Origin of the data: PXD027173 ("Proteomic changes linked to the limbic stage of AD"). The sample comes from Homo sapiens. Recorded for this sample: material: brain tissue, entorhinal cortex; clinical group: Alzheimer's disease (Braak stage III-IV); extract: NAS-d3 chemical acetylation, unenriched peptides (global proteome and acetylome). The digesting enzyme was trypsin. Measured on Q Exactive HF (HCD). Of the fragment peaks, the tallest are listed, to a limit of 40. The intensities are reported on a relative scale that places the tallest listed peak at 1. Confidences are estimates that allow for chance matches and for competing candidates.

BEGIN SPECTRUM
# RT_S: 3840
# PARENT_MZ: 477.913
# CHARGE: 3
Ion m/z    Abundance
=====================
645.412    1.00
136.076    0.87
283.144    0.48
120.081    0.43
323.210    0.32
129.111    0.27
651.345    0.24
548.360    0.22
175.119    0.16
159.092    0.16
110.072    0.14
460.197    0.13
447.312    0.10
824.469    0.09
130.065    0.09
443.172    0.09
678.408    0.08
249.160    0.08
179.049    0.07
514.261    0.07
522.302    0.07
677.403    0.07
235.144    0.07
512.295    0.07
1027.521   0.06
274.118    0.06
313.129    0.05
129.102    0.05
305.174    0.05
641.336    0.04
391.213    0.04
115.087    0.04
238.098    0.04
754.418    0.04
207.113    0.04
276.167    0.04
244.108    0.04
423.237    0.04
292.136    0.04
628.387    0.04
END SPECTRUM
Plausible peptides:
1) AAYVSGELEHVTR (very likely, 90%)
Mods: none | Monoisotopic mass: 1430.7154 Da | Matched intensity: 25% | Backbone bonds with an ion: 6 of 12 | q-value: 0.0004 | Neutral mass: 1430.717 Da | Peptide ends: one end was not made by the enzyme | Order not fixed by the main ion series: A1-V4, S5-E7, H10-V11
Assignments: 175.119 [y1], 276.167 [y2], 512.295 [y4], 641.336 [y5], 754.418 [y6], 1027.521 [y9], 514.261 [y9++], 115.087 [a2], 110.072 [imm(H)], 136.076 [imm(Y)]